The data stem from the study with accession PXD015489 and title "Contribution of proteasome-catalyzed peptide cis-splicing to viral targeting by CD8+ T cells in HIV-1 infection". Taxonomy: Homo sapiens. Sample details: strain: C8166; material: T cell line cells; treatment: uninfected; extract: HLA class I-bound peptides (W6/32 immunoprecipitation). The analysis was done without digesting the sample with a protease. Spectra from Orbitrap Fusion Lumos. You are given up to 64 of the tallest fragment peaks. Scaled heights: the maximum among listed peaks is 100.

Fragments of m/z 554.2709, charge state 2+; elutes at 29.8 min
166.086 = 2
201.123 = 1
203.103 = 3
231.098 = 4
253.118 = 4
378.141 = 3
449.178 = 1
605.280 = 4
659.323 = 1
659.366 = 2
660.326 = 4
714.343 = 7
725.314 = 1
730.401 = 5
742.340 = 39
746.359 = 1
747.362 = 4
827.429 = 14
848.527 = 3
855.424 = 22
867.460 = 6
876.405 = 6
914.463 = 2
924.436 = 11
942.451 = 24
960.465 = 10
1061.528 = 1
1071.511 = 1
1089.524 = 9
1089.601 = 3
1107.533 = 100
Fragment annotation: y1 (166.086), y2 (253.118), y5 (659.366), y6 (730.401), y7 (867.460), b3 (378.141), b4 (449.178), b5 (605.280), b6 (742.340), b7 (855.424), b8 (942.451), b6-NH3 (725.314), a6 (714.343), a7 (827.429), a8 (914.463), precursor (1107.533), int. IS (201.123)
Best candidate: (-17.03)-QEHARHISF
Probability: 0.99
Cleavages seen: 7 of 8
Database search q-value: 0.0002
Protein's organism: Homo sapiens